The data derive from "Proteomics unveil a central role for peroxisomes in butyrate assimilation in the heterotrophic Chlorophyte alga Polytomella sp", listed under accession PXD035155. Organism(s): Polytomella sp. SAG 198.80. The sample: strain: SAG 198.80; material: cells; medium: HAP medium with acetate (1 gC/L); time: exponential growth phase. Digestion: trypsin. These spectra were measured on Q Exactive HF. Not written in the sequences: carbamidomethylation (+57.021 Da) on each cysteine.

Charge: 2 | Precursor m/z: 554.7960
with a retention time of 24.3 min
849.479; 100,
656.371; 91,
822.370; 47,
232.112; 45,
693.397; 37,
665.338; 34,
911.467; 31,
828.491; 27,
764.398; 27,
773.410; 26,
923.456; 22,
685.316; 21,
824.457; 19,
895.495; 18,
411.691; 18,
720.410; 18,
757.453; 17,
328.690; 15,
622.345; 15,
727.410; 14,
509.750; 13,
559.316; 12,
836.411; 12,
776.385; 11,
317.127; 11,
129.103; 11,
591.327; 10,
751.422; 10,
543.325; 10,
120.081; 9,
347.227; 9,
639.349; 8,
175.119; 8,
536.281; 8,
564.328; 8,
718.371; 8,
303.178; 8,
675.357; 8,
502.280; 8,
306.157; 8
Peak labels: y3 347.23, y5 622.35, y6 693.40, y8 849.48, b3 317.13, y1-H2O 129.10, a2 232.11, imm(F) 120.08
Proposed peptide: CVGVAFQSLK (0.99)
Chemical formula: C49H81N13O14S; Theoretical neutral mass: 1107.5747 Da; Error: +2.5 ppm; Bond coverage: 5 of 9; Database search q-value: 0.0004; Observed mass: 1107.577 Da